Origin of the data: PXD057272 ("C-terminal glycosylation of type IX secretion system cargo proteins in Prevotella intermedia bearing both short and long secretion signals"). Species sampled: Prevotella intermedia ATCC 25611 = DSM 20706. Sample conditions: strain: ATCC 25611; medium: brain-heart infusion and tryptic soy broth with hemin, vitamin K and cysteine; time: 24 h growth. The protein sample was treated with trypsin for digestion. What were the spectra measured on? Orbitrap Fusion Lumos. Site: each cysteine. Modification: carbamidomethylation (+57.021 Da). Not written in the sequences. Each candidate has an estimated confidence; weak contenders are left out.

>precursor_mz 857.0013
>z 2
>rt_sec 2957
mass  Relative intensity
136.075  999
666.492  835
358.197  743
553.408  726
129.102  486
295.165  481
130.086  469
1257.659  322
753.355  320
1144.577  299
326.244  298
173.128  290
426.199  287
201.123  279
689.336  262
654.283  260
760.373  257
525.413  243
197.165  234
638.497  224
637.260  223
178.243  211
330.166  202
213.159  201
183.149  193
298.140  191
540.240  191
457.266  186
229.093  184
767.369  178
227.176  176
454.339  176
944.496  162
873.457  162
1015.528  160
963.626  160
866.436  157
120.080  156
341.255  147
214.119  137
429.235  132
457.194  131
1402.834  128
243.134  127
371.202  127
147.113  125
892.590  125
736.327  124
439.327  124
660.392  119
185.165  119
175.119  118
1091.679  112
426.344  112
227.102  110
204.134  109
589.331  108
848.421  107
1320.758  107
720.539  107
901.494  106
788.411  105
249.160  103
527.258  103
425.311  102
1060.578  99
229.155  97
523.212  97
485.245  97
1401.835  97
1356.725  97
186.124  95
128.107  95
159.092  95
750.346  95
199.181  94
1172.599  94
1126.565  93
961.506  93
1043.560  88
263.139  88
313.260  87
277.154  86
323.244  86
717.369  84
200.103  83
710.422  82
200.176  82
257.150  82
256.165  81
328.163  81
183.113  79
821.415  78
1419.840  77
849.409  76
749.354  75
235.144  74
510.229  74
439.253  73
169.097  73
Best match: KVLLVLPEAQNNVYL
How sure: 0.99
Modifications: none | Molecular formula: C80H133N19O22 | Calculated mass: 1711.9873 Da | Precursor error: +0.5 ppm | Matched intensity: 36% | Cleavages seen: 9 of 14 | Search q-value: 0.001 | Species: Prevotella intermedia | Specificity: one end was not made by the enzyme | Order not fixed by the main ion series: K1-L3, P7-E8, Y14-L15
Matched peaks: {"136.075": "imm. Y", "666.492": "b6", "553.408": "b5", "295.165": "y2", "326.244": "int. VLL", "426.199": "int. PEAQ", "654.283": "int. PEAQNN", "525.413": "a5", "638.497": "a6", "298.140": "int. PEA", "540.240": "int. PEAQN", "454.339": "b4", "963.626": "b9", "341.255": "b3", "892.590": "b8", "439.327": "int. LLVL", "660.392": "b12^2", "1091.679": "b10", "426.344": "a4", "425.311": "int. VLLV", "313.260": "a3", "277.154": "y2-H2O", "323.244": "b3-H2O", "200.176": "a2", "328.163": "int. NNV", "821.415": "y7", "439.253": "int. VLPE"}